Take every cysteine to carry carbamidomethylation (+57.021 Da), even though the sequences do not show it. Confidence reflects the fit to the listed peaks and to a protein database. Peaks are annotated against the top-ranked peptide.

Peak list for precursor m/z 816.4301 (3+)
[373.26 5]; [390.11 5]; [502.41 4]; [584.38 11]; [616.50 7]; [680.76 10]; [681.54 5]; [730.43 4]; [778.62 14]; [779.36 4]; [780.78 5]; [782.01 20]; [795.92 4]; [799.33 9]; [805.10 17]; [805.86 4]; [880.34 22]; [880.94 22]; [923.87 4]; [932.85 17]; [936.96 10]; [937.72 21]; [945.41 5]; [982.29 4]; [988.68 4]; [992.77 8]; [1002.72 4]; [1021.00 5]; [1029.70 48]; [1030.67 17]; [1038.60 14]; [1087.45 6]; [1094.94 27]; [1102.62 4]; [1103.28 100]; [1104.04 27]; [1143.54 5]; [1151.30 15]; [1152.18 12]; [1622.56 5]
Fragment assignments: 390.11 [b3], 584.38 [y5], 616.50 [y10²⁺], 680.76 [y11²⁺], 778.62 [y20³⁺], 880.94 [y15²⁺], 932.85 [b16²⁺], 936.96 [y16²⁺], 1002.72 [y8], 1029.70 [y18²⁺], 1087.45 [b10], 1094.94 [b19²⁺], 1103.28 [y19²⁺], 1151.30 [b20²⁺]
Likeliest peptide: NKFGQLGLNDENDRYVPNLLK
Chance of being right: 0.99
Also possible: none found
PTMs: none; Formula: C108H171N31O34; Bond coverage: 11 of 20; Protein's organism: Homo sapiens; Observed mass: 2446.268 Da; Order taken from the database: G4-Q5, G7-D10, N12-D13, R14-V16, P17-L19

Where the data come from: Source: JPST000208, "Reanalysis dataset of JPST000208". The sample under study is from Homo sapiens. Recorded for this sample: material: cultured cells; health: colorectal cancer; mixed cell lines: SW480 (non-metastatic) and SW620 (metastatic). Proteolysis was carried out with trypsin. Acquisition was done on LTQ Orbitrap Velos. Fragment masses are of low resolution, good to about 0.5 m/z.